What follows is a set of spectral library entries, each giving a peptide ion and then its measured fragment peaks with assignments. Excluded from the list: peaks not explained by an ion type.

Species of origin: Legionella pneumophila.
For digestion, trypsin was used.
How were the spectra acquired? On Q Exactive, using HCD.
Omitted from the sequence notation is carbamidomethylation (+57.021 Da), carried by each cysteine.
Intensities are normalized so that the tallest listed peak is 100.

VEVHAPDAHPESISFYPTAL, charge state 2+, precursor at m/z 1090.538
110.072	14	Imm-H
136.076	8	Imm-Y
171.113	13	int(PT-CO)
173.092	8	int(TA)
181.097	12	int(PT-H2O)
199.108	34	int(PT)
203.139	7	y2
209.103	7	int(HA)
229.118	8	b2
252.134	18	int(PTA-H2O)
270.145	20	int(PTA)
304.186	8	y3
308.171	5	int(VHA)
383.229	9	y4-H2O
401.239	100	y4
437.251	8	a4
465.246	19	b4
508.288	10	a5
536.283	37	b5
564.303	21	y5
635.296	5	b12²⁺
682.834	8	b13-H2O²⁺
691.839	6	b13²⁺
726.349	20	b14-H2O²⁺
735.355	13	b14²⁺
748.363	8	b7
799.883	32	b15-H2O²⁺
808.889	14	b15²⁺
890.420	26	b16²⁺
928.464	5	a9
956.458	26	b9
1382.670	5	b13
1616.771	8	b15
1644.791	6	y15
1779.833	21	b16
Match confidence: almost certain, 99%

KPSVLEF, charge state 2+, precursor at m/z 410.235
102.056	18	Imm-E
120.081	92	Imm-F
166.087	100	y1
185.092	2	int(PS)
215.139	3	int(LE-CO)
226.155	14	b2
243.134	4	int(LE)
266.150	6	int(PSV-H2O)
277.119	21	y2-H2O
284.161	11	int(PSV)
384.261	2	a4
394.245	3	b4-H2O
397.245	7	int(PSVL)
412.256	20	b4
497.345	6	a5
507.330	4	b5-H2O
525.340	27	b5
526.288	4	int(PSVLE)
626.389	5	a6
636.373	7	b6-H2O
654.383	23	b6
Match confidence: highly likely, 95%

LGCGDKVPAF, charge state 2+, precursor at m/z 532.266
120.081	100	Imm-F
133.043	49	Imm-C(cam)
143.118	16	a2
166.086	81	y1
171.113	20	b2
237.123	17	y2
331.143	13	b3
333.086	11	int(CGD)
334.176	78	y3
400.220	31	int(GDKV)
461.181	13	int(CGDK)
631.287	16	b6
712.345	26	b7-H2O
730.355	53	b7
733.388	14	y7
898.445	19	b9
950.439	15	y9
Match confidence: almost certain, 99%

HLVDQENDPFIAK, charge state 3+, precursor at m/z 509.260
101.071	14	Imm-Q
102.055	46	Imm-E
110.072	28	Imm-H
120.081	31	Imm-F
129.102	25	y1-H2O
130.086	20	y1-NH3
147.113	29	y1
185.165	86	int(LV-CO)
201.123	16	y2-NH3
213.160	28	int(LV)
217.133	16	int(PF-CO)
218.150	45	y2
223.155	30	a2
245.128	31	int(PF)
251.150	71	b2
331.234	29	y3
332.208	25	b3-H2O
350.218	45	b3
358.212	19	int(PFI)
465.246	53	b4
478.302	21	y4
575.355	100	y5
593.304	40	b5
722.346	14	b6
804.424	21	y7
Match confidence: almost certain, 99%